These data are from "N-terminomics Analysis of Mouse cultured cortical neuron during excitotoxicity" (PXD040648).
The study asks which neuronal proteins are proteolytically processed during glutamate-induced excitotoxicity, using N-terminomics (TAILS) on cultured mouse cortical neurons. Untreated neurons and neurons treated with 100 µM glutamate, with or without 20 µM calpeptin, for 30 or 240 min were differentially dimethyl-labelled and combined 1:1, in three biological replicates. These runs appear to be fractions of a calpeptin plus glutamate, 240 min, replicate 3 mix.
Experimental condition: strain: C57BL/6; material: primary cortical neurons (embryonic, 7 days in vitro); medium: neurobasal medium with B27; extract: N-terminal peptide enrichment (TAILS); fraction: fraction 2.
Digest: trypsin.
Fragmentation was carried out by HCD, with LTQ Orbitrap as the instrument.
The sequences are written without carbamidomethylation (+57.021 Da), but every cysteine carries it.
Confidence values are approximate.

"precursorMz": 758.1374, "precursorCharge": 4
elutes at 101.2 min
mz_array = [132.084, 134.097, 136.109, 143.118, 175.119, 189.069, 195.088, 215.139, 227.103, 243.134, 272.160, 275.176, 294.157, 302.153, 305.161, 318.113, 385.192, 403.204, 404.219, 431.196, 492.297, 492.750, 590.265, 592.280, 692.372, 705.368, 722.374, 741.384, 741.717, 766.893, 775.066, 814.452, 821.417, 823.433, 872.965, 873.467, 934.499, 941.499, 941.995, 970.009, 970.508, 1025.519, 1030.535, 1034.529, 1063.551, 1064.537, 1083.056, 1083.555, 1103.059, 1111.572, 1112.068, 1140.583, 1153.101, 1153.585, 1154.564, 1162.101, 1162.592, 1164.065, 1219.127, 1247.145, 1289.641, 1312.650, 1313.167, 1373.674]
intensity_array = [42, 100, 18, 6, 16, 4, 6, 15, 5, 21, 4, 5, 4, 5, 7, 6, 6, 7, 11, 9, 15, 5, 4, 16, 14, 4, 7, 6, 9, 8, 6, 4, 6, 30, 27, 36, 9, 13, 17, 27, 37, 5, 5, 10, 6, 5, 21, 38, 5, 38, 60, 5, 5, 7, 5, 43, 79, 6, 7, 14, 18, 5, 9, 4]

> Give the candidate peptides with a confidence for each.
(me2+4)-MLEMGITGPEGHVLSRPEELEAEAVFR
Probability: 0.90

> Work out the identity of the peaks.
1112.068 (y_20++ 13C); 1162.101 (y_21++); 1083.555 (y_19++ 13C); 1111.572 (y_20++); 970.508 (y_17++ 13C); 873.467 (y_15++ 13C); 823.433 (y_14++); 872.965 (y_15++); 970.009 (y_17++); 1083.056 (y_19++); 1289.641 (y_11); 136.109 (a_1); 941.995 (y_16++ 13C); 175.119 (y_1); 492.297 (y_4); 692.372 (y_6); 1247.145 (y_23++); 941.499 (y_16++); 1034.529 (y_18++); 741.717 (y_20+++ 13C); 934.499 (y_8); 431.196 (internal-LEMG); 766.893 (y_13++); 722.374 (y_19+++); 305.161 (y_2-NH3); 1153.585 (y_21-NH3++); 403.204 (internal-MGIT); 1063.551 (y_9); 821.417 (y_7); 741.384 (y_20+++); 775.066 (y_21+++); 318.113 (internal-EMG); 1103.059 (y_20-NH3++); 302.153 (internal-MGI); 1312.650 (y_24++); 1025.519 (y_18-H2O++); 1153.101 (y_21-H2O++); 272.160 (internal-GIT); 294.157 (internal-GHV)

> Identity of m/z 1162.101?
The identity of the m/z 1162.101 peak is y_21++: the last 21 residues (TGPEGHVLSRPEELEAEAVFR), charge 2+.

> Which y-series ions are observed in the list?
y1, y4, y6, y7, y8, y9, y11, y13, y14, y15, y16, y17, y18, y19, y20, y21, y23 and y24.